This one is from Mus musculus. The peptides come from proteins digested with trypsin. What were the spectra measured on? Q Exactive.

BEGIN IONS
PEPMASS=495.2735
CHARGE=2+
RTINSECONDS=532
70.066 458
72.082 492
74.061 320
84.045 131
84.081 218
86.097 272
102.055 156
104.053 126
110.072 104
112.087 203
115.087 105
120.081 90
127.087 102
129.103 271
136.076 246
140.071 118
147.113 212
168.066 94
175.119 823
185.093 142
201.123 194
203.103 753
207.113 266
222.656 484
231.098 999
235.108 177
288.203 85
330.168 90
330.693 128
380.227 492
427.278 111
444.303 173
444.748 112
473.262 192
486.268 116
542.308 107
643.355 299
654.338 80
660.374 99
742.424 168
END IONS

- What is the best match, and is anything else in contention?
  TEVTDLRR
Estimated confidence: 0.98

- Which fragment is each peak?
  y1 = 175.119 | y3 = 444.303 | y5 = 660.374 | y5++ = 330.693 | y6++ = 380.227 | y7++ = 444.748 | b2 = 231.098 | b3 = 330.168 | y3-NH3 = 427.278 | y4-NH3 = 542.308 | y5-NH3 = 643.355 | y6-NH3 = 742.424 | a1 = 74.061 | a2 = 203.103 | precursor-H2O++ = 486.268 | int. VT = 201.123 | immonium V = 72.082 | immonium E-H2O = 84.045 | immonium L/I = 86.097 | immonium E = 102.055 | immonium R-NH3 = 112.087

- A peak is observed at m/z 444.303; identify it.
  The peak at m/z 444.303 is assigned to y3, which represents the last 3 residues (LRR), charge 1+.